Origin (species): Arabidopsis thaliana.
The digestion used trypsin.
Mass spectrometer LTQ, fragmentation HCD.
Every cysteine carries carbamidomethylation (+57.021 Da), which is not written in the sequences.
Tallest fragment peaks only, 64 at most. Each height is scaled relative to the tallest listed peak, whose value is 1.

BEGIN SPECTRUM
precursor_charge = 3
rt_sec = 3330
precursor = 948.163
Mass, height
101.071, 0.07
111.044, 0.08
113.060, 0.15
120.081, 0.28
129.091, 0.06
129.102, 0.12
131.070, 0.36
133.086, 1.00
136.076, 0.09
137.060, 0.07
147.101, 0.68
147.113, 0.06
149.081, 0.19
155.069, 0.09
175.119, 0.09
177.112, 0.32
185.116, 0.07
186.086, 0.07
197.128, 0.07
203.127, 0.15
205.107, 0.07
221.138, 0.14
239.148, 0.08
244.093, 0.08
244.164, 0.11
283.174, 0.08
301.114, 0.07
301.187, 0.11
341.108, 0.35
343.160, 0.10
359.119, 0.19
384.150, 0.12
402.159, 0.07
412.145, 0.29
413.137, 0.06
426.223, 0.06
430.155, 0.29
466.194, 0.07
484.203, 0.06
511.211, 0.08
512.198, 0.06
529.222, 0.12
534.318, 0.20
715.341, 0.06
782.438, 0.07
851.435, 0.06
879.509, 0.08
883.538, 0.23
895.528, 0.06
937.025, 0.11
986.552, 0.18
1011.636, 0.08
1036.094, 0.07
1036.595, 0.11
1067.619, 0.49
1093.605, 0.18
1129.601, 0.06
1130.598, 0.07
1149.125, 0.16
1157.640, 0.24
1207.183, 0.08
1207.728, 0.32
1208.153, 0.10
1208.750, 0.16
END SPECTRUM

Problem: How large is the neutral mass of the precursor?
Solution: The expression (m/z − 1.00728) × 3 evaluates to 2841.467 Da.

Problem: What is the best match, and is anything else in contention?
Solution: EDNAVQDVVDQFFQPVKPTLGQIVR
How sure: 0.99
Other contenders: none found

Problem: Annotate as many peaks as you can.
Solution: 175.119 is y1+, 883.538 is y8+, 1011.636 is y9+, 879.509 is y15++, 937.025 is y16++, 986.552 is y17++, 1036.094 is y18++, 1093.605 is y19++, 1157.640 is y20++, 1207.183 is y21++, 359.119 is b3+, 430.155 is b4+, 529.222 is b5+, 1149.125 is y20-NH3++, 341.108 is b3-H2O+, 412.145 is b4-H2O+, 413.137 is b4-NH3+, 511.211 is b5-H2O+, 512.198 is b5-NH3+, 301.114 is internal DNA, 343.160 is internal VQD, 101.071 is Imm-Q, 120.081 is Imm-F, 1036.595 is y18++ isotope

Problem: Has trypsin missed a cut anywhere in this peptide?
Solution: There are none.

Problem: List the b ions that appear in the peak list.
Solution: b3, b4 and b5.

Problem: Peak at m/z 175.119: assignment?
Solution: The peak at m/z 175.119 is y1+: the last residue (R), charge 1+.